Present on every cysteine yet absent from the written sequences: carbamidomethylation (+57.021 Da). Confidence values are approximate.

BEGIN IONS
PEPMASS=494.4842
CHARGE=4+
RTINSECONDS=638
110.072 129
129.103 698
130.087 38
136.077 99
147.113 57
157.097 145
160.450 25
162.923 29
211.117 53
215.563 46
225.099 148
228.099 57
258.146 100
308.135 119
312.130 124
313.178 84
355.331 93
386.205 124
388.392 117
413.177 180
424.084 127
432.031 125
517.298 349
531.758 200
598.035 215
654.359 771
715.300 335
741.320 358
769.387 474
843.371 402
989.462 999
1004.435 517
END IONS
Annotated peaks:
| m/z | ion |
|---|---|
| 989.462 | y8 |
| 654.359 | y5 |
| 129.103 | a2 |
| 769.387 | y6 |
| 517.298 | y4 |
| 413.177 | internal-TSHS |
| 225.099 | internal-SH |
| 157.097 | b2 |
| 110.072 | imm. H |
| 386.205 | y3-H2O |
| 312.130 | internal-SHS |
| 258.146 | b3 |
| 136.077 | imm. Y |
| 147.113 | y1 |
| 130.087 | y1-NH3 |
Call: GVTSHSTSSAAGYDHLEQK, 90%
Modifications: none; Chemical formula: C82H127N25O32; Calculated monoisotopic mass: 1973.9079 Da; Intensity explained: 60%; Backbone bonds with an ion: 7 of 18; Measured neutral mass: 1973.908 Da

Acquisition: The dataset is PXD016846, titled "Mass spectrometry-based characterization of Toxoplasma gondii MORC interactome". Species in the dataset: Toxoplasma gondii RH and Toxoplasma gondii PRU. The sample: genotype: HA-Flag-tagged MORC, ku80 knockout; material: parasite cell extract, affinity purified eluate gel band; treatment: anti-FLAG pull-down of MORC. Cleaved with trypsin.